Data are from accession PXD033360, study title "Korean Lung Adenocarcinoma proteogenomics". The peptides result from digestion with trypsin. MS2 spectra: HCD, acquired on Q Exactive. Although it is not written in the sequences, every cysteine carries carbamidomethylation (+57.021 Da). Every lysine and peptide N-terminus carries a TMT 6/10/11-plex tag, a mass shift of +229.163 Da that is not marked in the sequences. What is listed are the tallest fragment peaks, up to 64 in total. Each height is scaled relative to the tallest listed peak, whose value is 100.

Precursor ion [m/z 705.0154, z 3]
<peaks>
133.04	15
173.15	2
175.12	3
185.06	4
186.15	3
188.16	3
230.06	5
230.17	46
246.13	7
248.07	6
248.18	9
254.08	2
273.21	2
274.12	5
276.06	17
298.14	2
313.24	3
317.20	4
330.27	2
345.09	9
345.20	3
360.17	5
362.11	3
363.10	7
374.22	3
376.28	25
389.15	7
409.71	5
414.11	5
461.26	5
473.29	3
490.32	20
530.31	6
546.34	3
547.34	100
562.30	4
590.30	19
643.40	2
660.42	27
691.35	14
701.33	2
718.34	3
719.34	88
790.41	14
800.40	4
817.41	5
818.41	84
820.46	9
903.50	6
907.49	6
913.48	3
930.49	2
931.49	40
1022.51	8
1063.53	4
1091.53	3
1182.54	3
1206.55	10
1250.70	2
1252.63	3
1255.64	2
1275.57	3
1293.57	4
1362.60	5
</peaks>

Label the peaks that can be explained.
376.28 → y1 +K
490.32 → y2 +N
547.34 → y3 +G
660.42 → y4 +I
820.46 → y5 +C
907.49 → y6 +S
1022.51 → y7 +D
1182.54 → y8 +C
317.20 → b1 +S
374.22 → b2 +G
461.26 → b3 +S
590.30 → b4 +E
719.34 → b5 +E
818.41 → b6 +V
931.49 → b7 +L
1091.53 → b8 +C
1206.55 → b9 +D
1293.57 → b10 +S
473.29 → y2-NH3
530.31 → y3-NH3
643.40 → y4-NH3
701.33 → b5-H2O
800.40 → b6-H2O
913.48 → b7-H2O
1275.57 → b10-H2O
562.30 → a4
691.35 → a5
790.41 → a6
903.50 → a7
1063.53 → a8
230.06 → internal SC-H2O
246.13 → internal LC-CO
248.07 → internal SC
274.12 → internal LC
276.06 → internal CD
345.09 → internal CDS-H2O
363.10 → internal CDS
389.15 → internal LCD
133.04 → immonium C(cam)
230.17 → whole tag

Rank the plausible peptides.
SGSEEVLCDSCIGNK (99%)